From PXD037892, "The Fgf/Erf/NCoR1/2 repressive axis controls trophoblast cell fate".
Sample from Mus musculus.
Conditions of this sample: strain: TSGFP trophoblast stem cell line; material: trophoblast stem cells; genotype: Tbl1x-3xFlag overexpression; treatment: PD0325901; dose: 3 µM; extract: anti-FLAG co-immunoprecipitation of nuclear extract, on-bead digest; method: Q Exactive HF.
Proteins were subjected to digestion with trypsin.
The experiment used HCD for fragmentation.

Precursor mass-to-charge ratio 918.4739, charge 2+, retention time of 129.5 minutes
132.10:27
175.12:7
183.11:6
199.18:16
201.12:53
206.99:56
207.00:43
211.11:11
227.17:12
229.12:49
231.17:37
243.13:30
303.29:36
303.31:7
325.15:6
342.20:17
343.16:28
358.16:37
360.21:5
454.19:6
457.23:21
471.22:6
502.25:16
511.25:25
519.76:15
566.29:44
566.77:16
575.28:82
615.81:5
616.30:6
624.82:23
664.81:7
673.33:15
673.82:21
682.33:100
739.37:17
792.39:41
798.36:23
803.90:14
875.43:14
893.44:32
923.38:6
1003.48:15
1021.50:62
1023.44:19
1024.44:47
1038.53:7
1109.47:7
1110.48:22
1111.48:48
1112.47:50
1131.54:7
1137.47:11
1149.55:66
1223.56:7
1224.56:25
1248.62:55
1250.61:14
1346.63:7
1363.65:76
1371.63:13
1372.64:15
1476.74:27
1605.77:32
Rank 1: ILSHDPETQQVDIEVL
Posterior probability: 99%
Mods: none
Formula: C80H130N20O29
Theoretical neutral mass: 1834.9313 Da
Mass error: +1.1 ppm
Share of listed intensity explained: 68%
Bonds covered: 11 of 15
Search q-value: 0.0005
Protein match: Coilin (Coil, Q5SU73)
Residues: 497-512
Protein's organism: Mus musculus
Observed mass: 1834.933 Da
Termini: one end was not made by the enzyme
Fragment annotation:
682.33  b12++
575.28  b10++
1363.65  b12
1149.55  b10
1021.50  b9
1248.62  b11
201.12  internal LS
229.12  internal DI
566.29  b5
792.39  b7
358.16  internal DIE
231.17  y2
893.44  b8
1605.77  b14
243.13  internal IE
343.16  internal QVD
132.10  y1
1476.74  b13
511.25  b9++
624.82  b11++
457.23  internal VDIE
673.82  b12-NH3++
342.20  y3-H2O
566.77  b10-NH3++
502.25  b9-H2O++
199.18  a2
1003.48  b9-H2O
673.33  b12-H2O++
875.43  b8-H2O
227.17  b2
1131.54  b10-H2O
1346.63  b12-NH3
471.22  internal QQVD
616.30  b11-NH3++
183.11  internal LS-H2O
615.81  b11-H2O++
360.21  y3